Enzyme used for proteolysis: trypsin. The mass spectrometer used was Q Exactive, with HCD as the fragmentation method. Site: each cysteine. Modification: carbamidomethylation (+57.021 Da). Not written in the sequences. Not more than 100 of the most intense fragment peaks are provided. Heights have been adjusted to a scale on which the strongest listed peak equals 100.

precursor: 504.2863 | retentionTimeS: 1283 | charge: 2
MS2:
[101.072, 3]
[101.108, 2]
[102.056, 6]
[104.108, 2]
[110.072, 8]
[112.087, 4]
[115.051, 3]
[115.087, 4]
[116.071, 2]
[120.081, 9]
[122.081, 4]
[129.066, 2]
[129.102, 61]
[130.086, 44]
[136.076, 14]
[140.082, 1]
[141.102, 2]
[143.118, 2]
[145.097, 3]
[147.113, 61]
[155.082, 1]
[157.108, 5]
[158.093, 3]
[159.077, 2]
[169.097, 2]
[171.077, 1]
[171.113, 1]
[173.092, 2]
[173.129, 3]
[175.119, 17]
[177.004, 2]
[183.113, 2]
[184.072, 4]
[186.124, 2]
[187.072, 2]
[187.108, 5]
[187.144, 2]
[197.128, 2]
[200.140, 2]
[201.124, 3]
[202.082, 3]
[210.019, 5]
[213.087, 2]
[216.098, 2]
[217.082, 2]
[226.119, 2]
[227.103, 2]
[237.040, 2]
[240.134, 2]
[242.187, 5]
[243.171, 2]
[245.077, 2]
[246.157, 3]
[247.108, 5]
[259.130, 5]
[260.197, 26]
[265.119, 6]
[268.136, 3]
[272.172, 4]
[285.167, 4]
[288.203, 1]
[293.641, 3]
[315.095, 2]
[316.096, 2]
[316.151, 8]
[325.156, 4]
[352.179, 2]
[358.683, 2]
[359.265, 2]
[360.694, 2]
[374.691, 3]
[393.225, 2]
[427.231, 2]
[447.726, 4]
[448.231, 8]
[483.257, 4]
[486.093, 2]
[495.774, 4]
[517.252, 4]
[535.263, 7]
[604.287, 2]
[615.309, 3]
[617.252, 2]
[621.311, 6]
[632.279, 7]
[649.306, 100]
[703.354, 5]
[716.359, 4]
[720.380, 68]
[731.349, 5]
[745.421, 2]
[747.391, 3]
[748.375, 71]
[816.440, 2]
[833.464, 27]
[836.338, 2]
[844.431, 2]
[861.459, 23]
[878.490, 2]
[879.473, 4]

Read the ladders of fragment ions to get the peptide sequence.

Precursor record: m/z 504.2863 | charge 2+ | neutral mass 1006.558 Da.

Reading from the C-terminal end, the y series starts at water plus a proton (19.018):
y1 147.113: +128.095 = K
y2 260.197: +113.084 = L/I
y3 359.265: +99.068 = V
Spacing between the final y ion and MH+: 648.30 = an unread stretch

In the b series, reading runs from the N-terminus and begins at a proton (1.007):
b2 285.167: +284.160 = a gap (could be Q + R, in either order)
b3 448.231: +163.064 = Y
b4 535.263: +87.032 = S
b5 649.306: +114.043 = N
b6 748.375: +99.069 = V
b7 861.459: +113.084 = L/I
From the final b ion to the whole peptide (MH+ minus water): 128.10 = K

Partial sequence: (284.160 Da)YSNVLK. L = Leu or Ile.

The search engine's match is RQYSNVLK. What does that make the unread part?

284.160: RQ, 284.160 by calculation
The whole peptide comes to 1006.556 Da, against 1006.558 measured.

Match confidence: 99%
Identified fragments: imm Q = 101.072 | imm K = 101.108 | imm R-NH3 = 112.087 | y1-H2O = 129.102 | y1-NH3 = 130.086 | imm Y = 136.076 | y1 = 147.113 | internal-SN-H2O = 184.072 | internal-SN = 202.082 | y2-H2O = 242.187 | y2-NH3 = 243.171 | b4-H2O++ = 259.130 | y2 = 260.197 | b4++ = 268.136 | b2 = 285.167 | b5-H2O++ = 316.151 | b5++ = 325.156 | y3 = 359.265 | b6++ = 374.691 | b3 = 448.231 | precursor-NH3++ = 495.774 | b4-H2O = 517.252 | b4 = 535.263 | a5 = 621.311 | b5-NH3 = 632.279 | b5 = 649.306 | a6 = 720.380 | b6-NH3 = 731.349 | b6 = 748.375 | a7 = 833.464 | b7-NH3 = 844.431 | b7 = 861.459